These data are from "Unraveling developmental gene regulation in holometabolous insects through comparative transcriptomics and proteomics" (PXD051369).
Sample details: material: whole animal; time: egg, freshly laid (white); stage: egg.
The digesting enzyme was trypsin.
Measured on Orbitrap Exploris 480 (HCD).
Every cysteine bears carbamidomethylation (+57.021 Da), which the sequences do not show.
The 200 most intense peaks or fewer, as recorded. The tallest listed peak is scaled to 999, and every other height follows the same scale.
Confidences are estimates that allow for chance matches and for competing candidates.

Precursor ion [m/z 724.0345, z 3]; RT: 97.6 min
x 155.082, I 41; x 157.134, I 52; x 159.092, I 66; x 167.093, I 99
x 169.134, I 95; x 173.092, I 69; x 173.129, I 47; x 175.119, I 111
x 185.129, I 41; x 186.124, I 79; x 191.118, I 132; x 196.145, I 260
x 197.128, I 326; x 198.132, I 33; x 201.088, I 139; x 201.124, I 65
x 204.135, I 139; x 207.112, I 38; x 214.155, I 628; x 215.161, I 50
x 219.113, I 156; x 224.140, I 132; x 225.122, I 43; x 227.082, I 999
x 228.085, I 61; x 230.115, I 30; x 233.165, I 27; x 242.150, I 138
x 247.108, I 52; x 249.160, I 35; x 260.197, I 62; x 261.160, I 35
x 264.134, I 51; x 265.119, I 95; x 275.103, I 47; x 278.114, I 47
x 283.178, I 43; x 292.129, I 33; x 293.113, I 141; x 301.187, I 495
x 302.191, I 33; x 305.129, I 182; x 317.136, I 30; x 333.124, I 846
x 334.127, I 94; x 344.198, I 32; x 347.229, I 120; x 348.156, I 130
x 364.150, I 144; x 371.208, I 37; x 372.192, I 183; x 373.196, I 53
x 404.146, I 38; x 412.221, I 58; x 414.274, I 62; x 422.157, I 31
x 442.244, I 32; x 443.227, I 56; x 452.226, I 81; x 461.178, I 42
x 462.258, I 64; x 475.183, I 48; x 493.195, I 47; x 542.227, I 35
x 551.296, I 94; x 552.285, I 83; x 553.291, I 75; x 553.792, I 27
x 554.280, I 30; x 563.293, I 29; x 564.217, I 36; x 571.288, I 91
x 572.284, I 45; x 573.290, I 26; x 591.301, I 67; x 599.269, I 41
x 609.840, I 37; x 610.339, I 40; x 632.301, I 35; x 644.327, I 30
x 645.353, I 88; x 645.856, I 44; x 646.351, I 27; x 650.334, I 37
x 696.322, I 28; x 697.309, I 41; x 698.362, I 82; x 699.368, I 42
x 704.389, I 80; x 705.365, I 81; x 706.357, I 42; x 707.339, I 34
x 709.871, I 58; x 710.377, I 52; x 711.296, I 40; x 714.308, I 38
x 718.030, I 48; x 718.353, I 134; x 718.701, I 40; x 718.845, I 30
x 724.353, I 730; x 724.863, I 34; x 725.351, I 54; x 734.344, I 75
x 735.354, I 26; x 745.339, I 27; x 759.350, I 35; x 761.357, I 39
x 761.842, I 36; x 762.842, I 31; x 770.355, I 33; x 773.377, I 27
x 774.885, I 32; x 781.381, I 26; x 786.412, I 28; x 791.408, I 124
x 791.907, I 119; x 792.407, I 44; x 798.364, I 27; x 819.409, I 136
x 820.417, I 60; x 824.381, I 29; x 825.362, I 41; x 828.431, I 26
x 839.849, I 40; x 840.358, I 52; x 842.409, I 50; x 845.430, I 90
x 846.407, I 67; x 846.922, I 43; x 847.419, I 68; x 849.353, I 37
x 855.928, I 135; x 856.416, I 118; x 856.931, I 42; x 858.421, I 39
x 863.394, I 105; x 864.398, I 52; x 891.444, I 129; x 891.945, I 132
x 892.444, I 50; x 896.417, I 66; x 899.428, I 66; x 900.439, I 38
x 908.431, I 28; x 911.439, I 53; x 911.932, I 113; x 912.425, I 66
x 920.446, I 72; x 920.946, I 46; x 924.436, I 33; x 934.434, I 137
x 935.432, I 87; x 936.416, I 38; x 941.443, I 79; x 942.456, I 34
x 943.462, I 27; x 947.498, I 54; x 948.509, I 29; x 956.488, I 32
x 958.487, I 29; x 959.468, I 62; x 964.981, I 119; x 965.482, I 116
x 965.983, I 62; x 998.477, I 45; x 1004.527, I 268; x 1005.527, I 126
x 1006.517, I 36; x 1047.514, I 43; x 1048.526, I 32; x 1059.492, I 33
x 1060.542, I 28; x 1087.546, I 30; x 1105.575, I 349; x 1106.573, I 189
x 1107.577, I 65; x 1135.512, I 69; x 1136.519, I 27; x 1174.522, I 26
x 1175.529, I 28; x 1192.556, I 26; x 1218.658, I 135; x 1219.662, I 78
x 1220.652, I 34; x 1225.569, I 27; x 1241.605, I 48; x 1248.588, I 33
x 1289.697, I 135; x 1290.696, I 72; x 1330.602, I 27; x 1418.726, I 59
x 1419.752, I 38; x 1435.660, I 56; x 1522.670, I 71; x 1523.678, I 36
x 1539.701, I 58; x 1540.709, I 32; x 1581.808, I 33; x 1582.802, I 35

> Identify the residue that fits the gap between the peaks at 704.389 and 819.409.
The peaks are 115.020 apart, matching aspartate (D) with residue mass 115.027.

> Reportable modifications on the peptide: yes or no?
The answer is no.

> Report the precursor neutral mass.
2169.082 Da, which is the difference m/z − 1.00728 multiplied by 3.

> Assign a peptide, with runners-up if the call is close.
{"QIFAEYEALTGKDIEDSIK": 0.99}

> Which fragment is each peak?
214.16 is a2, 215.16 is a2 13C, 224.14 is b2-H2O, 225.12 is b2-NH3, 242.15 is b2, 260.20 is y2, 347.23 is y3, 348.16 is FAE internal, 364.15 is AEY internal, 371.21 is b3-H2O, 372.19 is b3-NH3, 373.20 is b3-NH3 13C, 404.15 is EYE-H2O internal, 422.16 is EYE internal, 442.24 is b4-H2O, 443.23 is b4-NH3, 462.26 is y4, 493.20 is AEYE internal, 571.29 is b5-H2O, 591.30 is y5, 609.84 is y11++, 610.34 is y11++ 13C, 645.35 is y12++, 645.86 is y12++ 13C, 704.39 is y6, 709.87 is y13++, 710.38 is y13++ 13C, 718.03 is precursor-H2O+++, 718.35 is precursor-NH3+++, 791.41 is y14++, 791.91 is y14++ 13C, 792.41 is y14++ 13C2, 819.41 is y7, 820.42 is y7 13C, 846.41 is b15-NH3++, 846.92 is y15-H2O++, 847.42 is y15-NH3++, 855.93 is y15++, 863.39 is b7-H2O, 864.40 is b7-H2O 13C, 891.44 is y16++, 891.95 is y16++ 13C, 892.44 is y16++ 13C2, 934.43 is b8-H2O, 935.43 is b8-H2O 13C, 947.50 is y8, 948.51 is y8 13C, 964.98 is y17++, 965.48 is y17++ 13C, 965.98 is y17++ 13C2, 1004.53 is y9, 1005.53 is y9 13C, 1047.51 is b9-H2O, 1048.53 is b9-H2O 13C, 1105.58 is y10, 1106.57 is y10 13C, 1107.58 is y10 13C2, 1218.66 is y11, 1219.66 is y11 13C, 1289.70 is y12, 1290.70 is y12 13C, 1418.73 is y13, 1581.81 is y14, 1582.80 is y14 13C

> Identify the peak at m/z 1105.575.
m/z 1105.575 represents y10, namely the last 10 residues (TGKDIEDSIK), charge 1+.